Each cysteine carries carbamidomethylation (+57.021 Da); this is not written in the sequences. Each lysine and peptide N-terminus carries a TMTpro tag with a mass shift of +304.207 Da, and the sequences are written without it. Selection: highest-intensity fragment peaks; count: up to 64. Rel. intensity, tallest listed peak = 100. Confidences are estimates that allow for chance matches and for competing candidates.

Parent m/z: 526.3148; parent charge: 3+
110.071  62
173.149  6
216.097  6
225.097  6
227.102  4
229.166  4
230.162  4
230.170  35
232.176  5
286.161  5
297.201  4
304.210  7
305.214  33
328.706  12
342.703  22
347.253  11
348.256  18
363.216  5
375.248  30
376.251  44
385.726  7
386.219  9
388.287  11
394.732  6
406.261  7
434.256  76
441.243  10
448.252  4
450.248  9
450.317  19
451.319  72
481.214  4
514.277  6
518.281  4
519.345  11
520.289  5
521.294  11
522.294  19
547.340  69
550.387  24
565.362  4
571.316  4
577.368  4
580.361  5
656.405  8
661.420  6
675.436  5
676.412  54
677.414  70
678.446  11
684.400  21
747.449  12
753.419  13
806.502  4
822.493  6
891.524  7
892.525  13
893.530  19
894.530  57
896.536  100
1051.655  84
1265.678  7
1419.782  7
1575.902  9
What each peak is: immonium H = 110.071, tag ion = 305.214, b3^2 = 342.703, b4^2 = 386.219, a1 = 406.261, b1 = 434.256, b5-H2O^2 = 441.243, b5^2 = 450.248, y1 = 451.319, internal-HSQQ = 481.214, b6^2 = 514.277, a2 = 519.345, b2 = 547.340, y2 = 550.387, a3 = 656.405, y3-NH3 = 661.420, y3 = 678.446, b3 = 684.400, b4-H2O = 753.419, y4 = 806.502, y5 = 893.530
Proposed sequence: EIHSQQVK
Match confidence: 99%
Calculated mass: 1575.9230 Da
Mass error: -0.3 ppm
Protein's organism: Mus musculus
Residues the ladder does not order: none

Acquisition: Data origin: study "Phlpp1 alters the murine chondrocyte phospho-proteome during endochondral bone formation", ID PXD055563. Taxon: Mus musculus. Cleaved with trypsin. Spectra from Orbitrap Fusion Lumos.